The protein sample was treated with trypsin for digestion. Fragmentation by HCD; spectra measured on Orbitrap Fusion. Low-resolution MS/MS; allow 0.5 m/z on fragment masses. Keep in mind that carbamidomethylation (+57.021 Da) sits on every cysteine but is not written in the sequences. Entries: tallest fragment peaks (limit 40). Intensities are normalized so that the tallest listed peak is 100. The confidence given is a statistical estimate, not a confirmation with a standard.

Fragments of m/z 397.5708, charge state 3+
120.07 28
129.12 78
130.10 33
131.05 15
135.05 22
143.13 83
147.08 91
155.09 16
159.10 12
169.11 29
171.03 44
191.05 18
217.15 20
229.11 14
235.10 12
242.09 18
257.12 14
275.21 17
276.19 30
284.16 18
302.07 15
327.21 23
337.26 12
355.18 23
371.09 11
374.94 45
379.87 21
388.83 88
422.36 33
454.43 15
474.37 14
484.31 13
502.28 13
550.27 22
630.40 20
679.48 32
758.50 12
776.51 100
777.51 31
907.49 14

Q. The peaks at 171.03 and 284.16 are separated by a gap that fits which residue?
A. A difference of 113.13 is observed; it matches leucine or isoleucine (L/I), residue mass 113.08.

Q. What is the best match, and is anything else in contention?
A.
  IGIMPGSIFKK (0.99)

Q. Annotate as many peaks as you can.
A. 776.51 = y7; 147.08 = y1; 388.83 = y7++; 143.13 = a2; 129.12 = y1-H2O; 171.03 = b2; 422.36 = y3; 679.48 = y6; 777.51 = y7 iso1; 276.19 = b6-H2O++; 120.07 = Imm-F; 379.87 = y7-H2O++; 284.16 = b3; 275.21 = y2; 454.43 = y8++; 257.12 = b5++ or y2-H2O; 907.49 = y8; 758.50 = y7-H2O

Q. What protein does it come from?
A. Succinate--CoA ligase subunit alpha (sucD, A0ABU5LLZ6, Sphingomonas sanguinis), residues 135 to 145.

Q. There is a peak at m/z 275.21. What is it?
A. That's y2 at m/z 275.21, in other words the last 2 residues (KK), charge 1+.

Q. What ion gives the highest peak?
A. That peak, m/z 776.51, is y7: the last 7 residues (PGSIFKK), charge 1+.

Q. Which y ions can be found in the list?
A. y1, y2, y3, y6, y7 and y8.